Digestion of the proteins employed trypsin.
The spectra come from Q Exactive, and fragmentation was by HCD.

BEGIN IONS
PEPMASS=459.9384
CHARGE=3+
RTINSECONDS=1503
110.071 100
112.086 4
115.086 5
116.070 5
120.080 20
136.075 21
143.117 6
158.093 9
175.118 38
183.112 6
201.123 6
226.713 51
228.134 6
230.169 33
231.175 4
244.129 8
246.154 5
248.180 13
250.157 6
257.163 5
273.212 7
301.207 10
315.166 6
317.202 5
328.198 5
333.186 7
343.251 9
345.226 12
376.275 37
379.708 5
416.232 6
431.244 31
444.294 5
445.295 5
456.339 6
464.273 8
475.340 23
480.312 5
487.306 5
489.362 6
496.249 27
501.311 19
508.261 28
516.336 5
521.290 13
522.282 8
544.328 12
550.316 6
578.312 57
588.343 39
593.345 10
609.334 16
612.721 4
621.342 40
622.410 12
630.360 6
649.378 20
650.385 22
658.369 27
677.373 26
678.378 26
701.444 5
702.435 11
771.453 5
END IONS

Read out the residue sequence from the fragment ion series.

The 3+ precursor at m/z 459.9384 corresponds to a neutral mass of 1376.793 Da.

y series, C-terminal residue first, counted from water plus a proton (19.018):
y1 175.118: +156.100 = R
y3 345.226: +170.108 = a gap (could be A + V, or G + L/I, in either order)
y4 444.294: +99.068 = V
y5 501.311: +57.017 = G
y6 588.343: +87.032 = S
y7 701.444: +113.101 = L/I
Subtracting the last y ion from MH+: 676.36 = a gap, not read here

The b series goes from the N-terminus, and its starting value is a proton (1.007):
b1 301.207: +300.200 = A with the terminal +229.16
b2 464.273: +163.066 = Y
b3 521.290: +57.017 = G
b4 578.312: +57.022 = G
b5 677.373: +99.061 = V

What the steps support is (tmt)-AYGGVLSGV[gap 170.108]R; they leave the rest open. Each L may be isoleucine.

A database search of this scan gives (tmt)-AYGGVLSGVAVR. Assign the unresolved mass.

Gap 170.108 -> AV (170.106)
The peptide's calculated mass is 1376.798 Da.

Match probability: 99%
Fragment ions:
* 112.086 = immonium R-NH3
* 136.075 = immonium Y
* 158.093 = y1-NH3
* 175.118 = y1
* 228.134 = internal GVA
* 230.169 = tag ion
* 231.175 = tag ion iso1
* 244.129 = internal SGV
* 257.163 = y2-NH3
* 273.212 = a1
* 301.207 = b1
* 315.166 = internal SGVA
* 328.198 = y3-NH3
* 345.226 = y3
* 444.294 = y4
* 464.273 = b2
* 501.311 = y5
* 521.290 = b3
* 550.316 = a4
* 578.312 = b4
* 588.343 = y6
* 649.378 = a5
* 677.373 = b5
* 701.444 = y7